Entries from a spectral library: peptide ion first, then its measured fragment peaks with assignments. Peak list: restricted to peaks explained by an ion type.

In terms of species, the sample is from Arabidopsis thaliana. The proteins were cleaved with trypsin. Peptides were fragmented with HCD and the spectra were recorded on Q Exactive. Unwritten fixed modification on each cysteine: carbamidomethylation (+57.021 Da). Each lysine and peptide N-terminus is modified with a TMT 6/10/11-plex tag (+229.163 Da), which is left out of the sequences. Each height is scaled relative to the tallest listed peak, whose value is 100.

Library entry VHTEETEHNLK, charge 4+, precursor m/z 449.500
- 110.072|100 (immonium H)
- 213.089|3 (internal TE-18)
- 230.171|37 (cleaved tag)
- 231.099|3 (internal TE)
- 233.652|6 (b2^2)
- 252.110|2 (internal HN)
- 275.172|3 (b3-18^2)
- 284.178|3 (b3^2)
- 301.247|3 (a1)
- 329.239|11 (b1)
- 339.694|3 (b4-18^2)
- 348.700|4 (b4^2)
- 362.222|2 (y4-17^2)
- 370.737|3 (y4^2)
- 376.277|36 (y1)
- 404.217|3 (b5-18^2)
- 413.221|4 (b5^2)
- 454.739|9 (b6-18^2)
- 466.300|7 (b2)
- 489.359|10 (y2)
- 586.378|4 (y3-17)
- 596.795|3 (b8^2)
- 603.409|9 (y3)
- 825.441|3 (b5)
Estimated probability: 90%